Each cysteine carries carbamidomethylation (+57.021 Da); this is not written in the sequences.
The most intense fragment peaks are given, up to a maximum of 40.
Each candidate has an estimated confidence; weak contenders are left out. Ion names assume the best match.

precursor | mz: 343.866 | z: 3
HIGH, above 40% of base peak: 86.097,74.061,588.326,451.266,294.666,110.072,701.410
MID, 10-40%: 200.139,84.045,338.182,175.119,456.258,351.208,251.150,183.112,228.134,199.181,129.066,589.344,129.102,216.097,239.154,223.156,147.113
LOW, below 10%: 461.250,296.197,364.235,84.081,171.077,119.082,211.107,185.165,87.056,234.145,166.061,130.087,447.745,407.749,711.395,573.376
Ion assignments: 175.119 -> y1, 338.182 -> y2, 451.266 -> y3, 588.326 -> y4, 294.666 -> y4++, 701.410 -> y5, 351.208 -> y5++, 407.749 -> y6++, 216.097 -> b2, 456.258 -> y7-NH3++, 74.061 -> a1, 200.139 -> int NL-CO, 223.156 -> int LH-CO, 228.134 -> int NL, 251.150 -> int LH, 364.235 -> int LLH, 86.097 -> imm(L/I), 87.056 -> imm(N), 110.072 -> imm(H)
Peptide call: TNLLHLYR - 0.99
Mods: none
Calculated monoisotopic mass: 1028.5767 Da
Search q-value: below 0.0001
Source protein: FMC1 protein family (SMACR_00667, A0A8S9A015)
Location: 7-14
Protein's organism: Sordaria macrospora
Observed mass: 1028.576 Da
Stretches of unproven order: T1-N2

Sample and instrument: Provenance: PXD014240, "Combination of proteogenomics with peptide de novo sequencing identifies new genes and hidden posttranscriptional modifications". The sample material stems from Sordaria macrospora. Experimental condition: strain: R19027 (wild type); genotype: wild type; genome: PRJNA391581; material: mycelium; time: 7 days; medium: BMM liquid medium; method: trypsin digestion, pH 8. Proteins were subjected to digestion with trypsin.